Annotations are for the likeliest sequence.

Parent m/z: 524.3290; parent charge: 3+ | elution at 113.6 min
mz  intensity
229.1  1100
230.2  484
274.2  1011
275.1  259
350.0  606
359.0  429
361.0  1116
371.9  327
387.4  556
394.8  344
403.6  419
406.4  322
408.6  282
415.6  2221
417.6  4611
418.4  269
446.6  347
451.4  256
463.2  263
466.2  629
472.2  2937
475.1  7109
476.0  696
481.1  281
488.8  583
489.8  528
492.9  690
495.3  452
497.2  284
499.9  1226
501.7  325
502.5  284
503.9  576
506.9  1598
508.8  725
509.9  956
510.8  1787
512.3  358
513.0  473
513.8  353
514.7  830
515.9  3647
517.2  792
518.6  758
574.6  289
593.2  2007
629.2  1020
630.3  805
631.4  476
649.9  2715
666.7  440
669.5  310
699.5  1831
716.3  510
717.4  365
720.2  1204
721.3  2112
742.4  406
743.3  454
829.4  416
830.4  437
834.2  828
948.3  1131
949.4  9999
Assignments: 274.2 (y2) | 515.9 (y4) | 629.2 (y5) | 742.4 (y6) | 514.7 (y9++) | 716.3 (b6) | 829.4 (b7) | 415.6 (b7++) | 472.2 (b8++) | 593.2 (b10++) | 649.9 (b11++)
Peptide call: [+229.1629]-SAVGTAILLELVR [fairly confident, 90%]
Molecular formula: C68[13C]4H128N17[15N]O20 | Theoretical neutral mass: 1569.9657 Da | Share of listed intensity explained: 25% | Backbone bonds with an ion: 7 of 12 | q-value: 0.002 | Source protein: Transferrin receptor protein 2 (Tfr2, Q9JKX3) | Position in protein: 438-450 | Order not fixed by the main ion series: S1-G4, T5-A6, V12-R13

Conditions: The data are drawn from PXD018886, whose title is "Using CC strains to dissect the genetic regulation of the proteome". Source species: Mus musculus. Experimental condition: material: liver; strain: Collaborative Cross inbred strains (mixed); mixed: 10 Collaborative Cross mice of both sexes plus pooled reference channel. The enzyme used for digestion was trypsin. Acquired on Orbitrap Fusion Lumos with CID. Fragments were measured at unit resolution, so match them within 0.5 m/z.